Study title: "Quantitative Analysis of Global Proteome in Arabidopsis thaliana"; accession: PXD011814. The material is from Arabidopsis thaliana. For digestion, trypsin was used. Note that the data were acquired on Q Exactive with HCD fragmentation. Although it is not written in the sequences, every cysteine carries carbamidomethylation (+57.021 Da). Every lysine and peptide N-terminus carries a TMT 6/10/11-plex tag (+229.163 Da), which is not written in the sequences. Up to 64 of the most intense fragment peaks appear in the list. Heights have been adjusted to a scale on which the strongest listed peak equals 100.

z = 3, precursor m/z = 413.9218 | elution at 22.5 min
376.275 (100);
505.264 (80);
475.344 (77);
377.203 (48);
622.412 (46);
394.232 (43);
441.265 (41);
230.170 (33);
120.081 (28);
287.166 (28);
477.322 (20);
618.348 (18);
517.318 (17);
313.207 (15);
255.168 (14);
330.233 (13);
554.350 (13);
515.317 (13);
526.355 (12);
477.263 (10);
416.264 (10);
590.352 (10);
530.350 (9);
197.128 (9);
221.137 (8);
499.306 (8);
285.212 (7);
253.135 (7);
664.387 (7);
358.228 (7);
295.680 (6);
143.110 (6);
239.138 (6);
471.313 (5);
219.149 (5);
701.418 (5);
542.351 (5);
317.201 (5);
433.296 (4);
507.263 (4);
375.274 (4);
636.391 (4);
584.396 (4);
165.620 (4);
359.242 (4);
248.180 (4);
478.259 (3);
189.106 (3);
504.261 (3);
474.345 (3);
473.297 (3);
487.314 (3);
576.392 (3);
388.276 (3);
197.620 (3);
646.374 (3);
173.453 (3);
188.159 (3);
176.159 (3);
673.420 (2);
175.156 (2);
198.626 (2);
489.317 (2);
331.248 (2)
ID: M[Oxidation]GIAFVK (prob. 55%); M[Oxidation]GAIFVK (prob. 30%)
The order of two neighbouring residues is in doubt.
Neutral mass: 1238.744 Da
Peak identities under the best match: 120.081: immonium F | 230.170: whole tag | 376.275: y1 | 377.203: b1 | 475.344: y2 | 554.350: b4-CH4SO | 590.352: a4 | 618.348: b4 | 622.412: y3 | 701.418: b5-CH4SO